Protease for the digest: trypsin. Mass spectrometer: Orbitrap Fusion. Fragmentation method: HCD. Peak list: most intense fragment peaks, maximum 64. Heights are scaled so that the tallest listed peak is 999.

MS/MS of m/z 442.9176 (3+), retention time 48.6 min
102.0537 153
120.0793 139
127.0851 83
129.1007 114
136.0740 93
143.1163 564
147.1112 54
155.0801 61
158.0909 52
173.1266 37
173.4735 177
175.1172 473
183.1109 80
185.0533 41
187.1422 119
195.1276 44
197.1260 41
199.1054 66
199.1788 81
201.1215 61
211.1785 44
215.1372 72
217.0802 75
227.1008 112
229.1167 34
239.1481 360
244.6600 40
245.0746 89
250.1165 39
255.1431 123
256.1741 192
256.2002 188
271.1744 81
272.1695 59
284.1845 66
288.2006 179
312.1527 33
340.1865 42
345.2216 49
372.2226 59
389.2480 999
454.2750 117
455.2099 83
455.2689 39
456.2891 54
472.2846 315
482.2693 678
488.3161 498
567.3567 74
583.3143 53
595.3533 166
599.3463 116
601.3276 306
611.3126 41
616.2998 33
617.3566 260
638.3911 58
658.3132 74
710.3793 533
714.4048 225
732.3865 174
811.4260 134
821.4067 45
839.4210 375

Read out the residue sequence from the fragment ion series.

The neutral mass is 1325.731 Da for the 3+ precursor at m/z 442.9176.

The y ladder begins at 19.018 (water plus a proton) and is read from the C-terminus:
y1 175.1172: +156.0994 = R
y2 288.2006: +113.0834 = L/I
y3 389.2480: +101.0474 = T
y4 488.3161: +99.0681 = V
y5 617.3566: +129.0405 = E
y6 732.3865: +115.0299 = D
Between the last y ion and the whole peptide (MH+): 594.35 = an open gap

b ladder as read from the N-terminus, with a proton (1.007) as the base:
b2 256.1741: +255.1668 = a gap consistent with R + V
b4 482.2693: +226.0952 = a gap consistent with E + P
b5 595.3533: +113.0840 = L/I
b6 710.3793: +115.0260 = D
b7 839.4210: +129.0417 = E

Sequence with mass gaps: {255.1668}{226.0952}LDEVTLR. Read L as L or I.

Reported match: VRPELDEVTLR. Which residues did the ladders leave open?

The gap of 255.1668 is VR, calculated 255.170.
The gap of 226.0952 is PE, calculated 226.095.
Its calculated mass is 1325.730 Da, and the precursor gives 1325.731.

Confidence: very strong, 99%
Fragment matches: 389.2480 y3, 482.2693 b4, 710.3793 b6, 488.3161 y4, 175.1172 y1, 839.4210 b7, 239.1481 b2-NH3, 617.3566 y5, 256.1741 b2, 288.2006 y2, 732.3865 y6, 595.3533 b5, 102.0537 imm E, 120.0793 b2-NH3++, 811.4260 a7, 187.1422 int(TL-CO), 454.2750 a4, 599.3463 y5-H2O, 227.1008 int(PE), 245.0746 int(DE), 455.2099 int(PELD), 271.1744 y2-NH3, 183.1109 int(VT-H2O), 217.0802 int(DE-CO), 567.3567 a5, 215.1372 int(TL), 199.1054 int(PE-CO), 201.1215 int(VT), 372.2226 y3-NH3, 158.0909 y1-NH3, 821.4067 b7-H2O, 195.1276 y3++, 340.1865 int(PEL), 197.1260 int(TL-H2O), 244.6600 y4++, 173.1266 int(VT-CO), 229.1167 int(LD)